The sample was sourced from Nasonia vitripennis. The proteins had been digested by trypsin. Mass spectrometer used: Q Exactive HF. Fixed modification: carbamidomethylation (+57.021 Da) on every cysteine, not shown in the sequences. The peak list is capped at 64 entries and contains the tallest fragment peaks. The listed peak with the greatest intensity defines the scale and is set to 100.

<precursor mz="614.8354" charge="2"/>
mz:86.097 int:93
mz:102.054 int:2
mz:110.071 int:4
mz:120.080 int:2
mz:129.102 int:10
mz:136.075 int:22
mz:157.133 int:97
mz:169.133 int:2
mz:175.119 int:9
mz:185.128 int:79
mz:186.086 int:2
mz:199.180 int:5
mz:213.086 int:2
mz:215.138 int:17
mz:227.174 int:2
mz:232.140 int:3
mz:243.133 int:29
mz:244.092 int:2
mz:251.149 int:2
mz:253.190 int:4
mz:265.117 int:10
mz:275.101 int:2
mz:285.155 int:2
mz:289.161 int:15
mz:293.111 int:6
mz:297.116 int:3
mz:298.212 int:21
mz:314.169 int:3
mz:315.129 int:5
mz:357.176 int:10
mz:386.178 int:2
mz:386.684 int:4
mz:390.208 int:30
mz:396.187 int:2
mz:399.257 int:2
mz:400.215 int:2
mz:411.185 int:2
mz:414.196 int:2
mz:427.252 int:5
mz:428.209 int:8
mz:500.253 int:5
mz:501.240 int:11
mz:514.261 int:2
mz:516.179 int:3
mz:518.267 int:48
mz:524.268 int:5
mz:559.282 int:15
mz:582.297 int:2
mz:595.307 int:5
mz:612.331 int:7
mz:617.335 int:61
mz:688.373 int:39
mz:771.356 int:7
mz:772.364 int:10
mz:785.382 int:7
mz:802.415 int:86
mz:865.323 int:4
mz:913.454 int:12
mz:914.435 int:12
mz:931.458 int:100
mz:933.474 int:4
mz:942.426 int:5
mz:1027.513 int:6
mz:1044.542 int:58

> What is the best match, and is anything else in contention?
- AIIENAVQTGGR (near certain, 99%)

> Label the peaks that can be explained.
immonium L/I at 86.097 | immonium E at 102.054 | a2 at 157.133 | y1 at 175.119 | b2 at 185.128 | internal-NA at 186.086 | internal-II-28 at 199.180 | internal-IE-28 at 215.138 | internal-II at 227.174 | y2 at 232.140 | internal-IE at 243.133 | internal-EN at 244.092 | internal-NAV at 285.155 | y3 at 289.161 | internal-ENA-18 at 297.116 | b3 at 298.212 | internal-ENA at 315.129 | internal-IEN at 357.176 | y4 at 390.208 | a4 at 399.257 | internal-AVQT at 400.215 | internal-ENAV at 414.196 | b4 at 427.252 | y5-18 at 500.253 | y5-17 at 501.240 | y10-17^2+ at 514.261 | y5 at 518.267 | b5-17 at 524.268 | b6-17 at 595.307 | b6 at 612.331 | y6 at 617.335 | y7 at 688.373 | y8-17 at 785.382 | y8 at 802.415 | y9-18 at 913.454 | y9-17 at 914.435 | y9 at 931.458 | y10-17 at 1027.513 | y10 at 1044.542